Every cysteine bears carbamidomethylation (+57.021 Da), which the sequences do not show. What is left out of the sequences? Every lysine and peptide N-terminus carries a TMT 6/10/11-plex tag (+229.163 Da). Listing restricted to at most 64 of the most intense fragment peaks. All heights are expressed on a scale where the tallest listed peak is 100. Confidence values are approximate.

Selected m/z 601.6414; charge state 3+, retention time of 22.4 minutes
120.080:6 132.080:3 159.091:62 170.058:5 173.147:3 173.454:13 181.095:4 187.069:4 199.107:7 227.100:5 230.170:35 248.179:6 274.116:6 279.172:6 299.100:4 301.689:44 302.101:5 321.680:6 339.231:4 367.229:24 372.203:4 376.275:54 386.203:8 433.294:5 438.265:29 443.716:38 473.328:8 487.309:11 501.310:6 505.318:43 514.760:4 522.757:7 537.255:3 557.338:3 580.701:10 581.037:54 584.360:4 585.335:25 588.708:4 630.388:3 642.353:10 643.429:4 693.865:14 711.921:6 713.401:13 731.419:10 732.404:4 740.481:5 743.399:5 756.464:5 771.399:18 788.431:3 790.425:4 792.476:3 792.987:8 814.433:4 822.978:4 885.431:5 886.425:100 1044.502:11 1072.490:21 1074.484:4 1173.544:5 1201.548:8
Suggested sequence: HAFGEDWEPEK - 99%
Modified residues: only the fixed ones
Formula: C77[13C]8H121N17[15N]2O24
Calculated monoisotopic mass: 1801.9041 Da
Error: -1.0 ppm
Backbone bonds with an ion: 10 of 10
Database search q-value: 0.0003
Precursor neutral mass: 1801.902 Da
Order not shown by the fragments: none
What each peak is:
120.080 6 immonium F
132.080 3 ?
159.091 62 immonium W
170.058 5 ?
173.147 3 ?
173.454 13 ?
181.095 4 ?
187.069 4 GE internal
199.107 7 EP-CO internal
227.100 5 EP internal
230.170 35 intact tag
248.179 6 ?
274.116 6 ?
279.172 6 ?
299.100 4 ?
301.689 44 y3++
302.101 5 GED internal
321.680 6 b4++
339.231 4 a1
367.229 24 b1
372.203 4 ?
376.275 54 y1
386.203 8 b5++
433.294 5 ?
438.265 29 b2
443.716 38 b6++
473.328 8 ?
487.309 11 y2-H2O
501.310 6 ?
505.318 43 y2
514.760 4 ?
522.757 7 ?
537.255 3 ?
557.338 3 a3
580.701 10 ?
581.037 54 ?
584.360 4 y3-H2O
585.335 25 b3
588.708 4 ?
630.388 3 ?
642.353 10 b4
643.429 4 ?
693.865 14 ?
711.921 6 ?
713.401 13 y4-H2O
731.419 10 y4
732.404 4 ?
740.481 5 ?
743.399 5 a5
756.464 5 ?
771.399 18 b5
788.431 3 ?
790.425 4 ?
792.476 3 ?
792.987 8 ?
814.433 4 ?
822.978 4 ?
885.431 5 ?
886.425 100 b6
1044.502 11 ?
1072.490 21 ?
1074.484 4 ?
1173.544 5 a8
1201.548 8 b8

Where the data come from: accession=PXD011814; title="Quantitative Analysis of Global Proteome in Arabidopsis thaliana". This sample is of Arabidopsis thaliana origin. Experimental condition: material: seedling. The proteins were cleaved with trypsin. Instrument = Q Exactive; fragmentation = HCD.